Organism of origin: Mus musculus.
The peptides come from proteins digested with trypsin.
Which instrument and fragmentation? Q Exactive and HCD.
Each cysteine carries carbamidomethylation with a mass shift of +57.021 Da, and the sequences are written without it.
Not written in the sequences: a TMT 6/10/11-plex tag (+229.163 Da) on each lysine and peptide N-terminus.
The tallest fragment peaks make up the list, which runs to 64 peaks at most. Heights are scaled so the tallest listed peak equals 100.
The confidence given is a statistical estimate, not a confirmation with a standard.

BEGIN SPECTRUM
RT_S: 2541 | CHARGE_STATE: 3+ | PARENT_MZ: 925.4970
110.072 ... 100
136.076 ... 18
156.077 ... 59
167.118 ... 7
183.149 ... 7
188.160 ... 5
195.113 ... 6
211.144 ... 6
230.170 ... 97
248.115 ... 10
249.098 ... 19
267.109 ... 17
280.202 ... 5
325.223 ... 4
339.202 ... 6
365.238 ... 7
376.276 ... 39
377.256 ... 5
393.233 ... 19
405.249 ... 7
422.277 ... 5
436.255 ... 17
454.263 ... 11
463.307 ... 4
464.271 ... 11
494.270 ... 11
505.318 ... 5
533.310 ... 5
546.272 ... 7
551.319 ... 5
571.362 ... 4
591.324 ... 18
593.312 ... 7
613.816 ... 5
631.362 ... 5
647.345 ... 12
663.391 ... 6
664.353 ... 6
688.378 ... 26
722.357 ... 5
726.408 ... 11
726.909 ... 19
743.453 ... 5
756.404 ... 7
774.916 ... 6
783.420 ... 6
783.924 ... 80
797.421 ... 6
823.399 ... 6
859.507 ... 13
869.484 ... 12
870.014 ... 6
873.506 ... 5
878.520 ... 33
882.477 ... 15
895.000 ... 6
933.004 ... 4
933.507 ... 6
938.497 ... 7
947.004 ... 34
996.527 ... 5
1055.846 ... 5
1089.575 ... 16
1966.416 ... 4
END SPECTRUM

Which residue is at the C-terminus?
Histidine, written H.

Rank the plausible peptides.
#1 YAEETLSAKDPTQPPPPPLQH, probability 0.99

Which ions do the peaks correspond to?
[(156.077, "y_1 +H"), (494.270, "y_4 +PLQ"), (591.324, "y_5 +P"), (688.378, "y_6 +P"), (882.477, "y_8 +PP"), (393.233, "b_1 +Y"), (464.271, "b_2 +A"), (593.312, "b_3 +E"), (722.357, "b_4 +E"), (823.399, "b_5 +T"), (726.408, "b_9²⁺"), (783.924, "b_10²⁺ +D"), (947.004, "b_13²⁺ +PTQ"), (267.109, "y_2-NH3"), (774.916, "b_10-H2O²⁺"), (938.497, "b_13-NH3²⁺"), (365.238, "a_1"), (167.118, "internal PP-CO"), (183.149, "internal PL-CO"), (195.113, "internal PP"), (211.144, "internal PL"), (339.202, "internal PLQ"), (405.249, "internal PPPL"), (436.255, "internal PPLQ"), (533.310, "internal PPPLQ"), (631.362, "internal SAKD"), (110.072, "imm H"), (136.076, "imm Y"), (230.170, "intact tag"), (726.909, "b_9²⁺ isotope")]

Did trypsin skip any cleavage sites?
Uncut after K9; total 1.